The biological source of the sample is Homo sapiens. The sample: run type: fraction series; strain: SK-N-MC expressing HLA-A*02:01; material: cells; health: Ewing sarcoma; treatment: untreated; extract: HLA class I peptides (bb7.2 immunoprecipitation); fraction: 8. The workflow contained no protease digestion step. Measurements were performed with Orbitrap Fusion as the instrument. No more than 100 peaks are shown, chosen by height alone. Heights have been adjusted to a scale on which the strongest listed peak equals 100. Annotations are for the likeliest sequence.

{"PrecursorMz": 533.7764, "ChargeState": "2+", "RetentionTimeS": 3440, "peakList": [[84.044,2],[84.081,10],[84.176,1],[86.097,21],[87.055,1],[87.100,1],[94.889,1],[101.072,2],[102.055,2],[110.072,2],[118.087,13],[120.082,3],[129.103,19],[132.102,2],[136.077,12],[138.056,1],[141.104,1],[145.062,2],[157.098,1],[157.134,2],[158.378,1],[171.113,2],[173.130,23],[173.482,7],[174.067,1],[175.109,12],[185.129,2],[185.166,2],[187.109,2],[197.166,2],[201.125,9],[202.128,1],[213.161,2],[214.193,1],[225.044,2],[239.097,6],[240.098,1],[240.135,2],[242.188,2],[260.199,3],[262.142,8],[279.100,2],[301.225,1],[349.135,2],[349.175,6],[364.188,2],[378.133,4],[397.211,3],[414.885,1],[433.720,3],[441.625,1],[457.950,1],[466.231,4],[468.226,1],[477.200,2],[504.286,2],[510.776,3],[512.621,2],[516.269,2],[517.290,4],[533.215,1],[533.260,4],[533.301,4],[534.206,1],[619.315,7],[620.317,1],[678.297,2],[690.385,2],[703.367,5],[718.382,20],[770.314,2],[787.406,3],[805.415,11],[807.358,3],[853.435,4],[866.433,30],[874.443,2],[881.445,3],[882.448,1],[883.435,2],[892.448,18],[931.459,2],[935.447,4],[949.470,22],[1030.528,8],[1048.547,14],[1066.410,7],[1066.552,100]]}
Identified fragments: {"118.087": "y1 +V", "175.109": "y2 +G", "262.142": "y3 +S", "349.175": "y4 +S", "678.297": "y7 +DDV", "242.188": "b2 +KI", "504.286": "b4 +FD", "619.315": "b5 +D", "718.382": "b6 +V", "805.415": "b7 +S", "892.448": "b8 +S", "949.470": "b9 +G", "157.098": "y2-H2O", "807.358": "y8-H2O", "787.406": "b7-H2O", "874.443": "b8-H2O", "931.459": "b9-H2O", "466.231": "b9-H2O(2+)", "214.193": "a2", "690.385": "a6", "1066.552": "precursor", "378.133": "internal FDD", "477.200": "internal FDDV", "84.081": "Imm-K-NH3", "86.097": "Imm-L/I", "120.082": "Imm-F", "87.100": "Imm-L/I+i", "620.317": "b5+i"}
Candidate peptides:
1. KIFDDVSSGV (99%)
PTMs: none | Chemical formula: C47H75N11O17 | Intensity explained: 54% | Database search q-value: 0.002 | From protein: ADP-ribosylation factor GTPase-activating protein 1 (ARFGAP1, Q8N6T3) | Position in protein: 263-272 | Taxon: Homo sapiens | Stretches of unproven order: K1-I2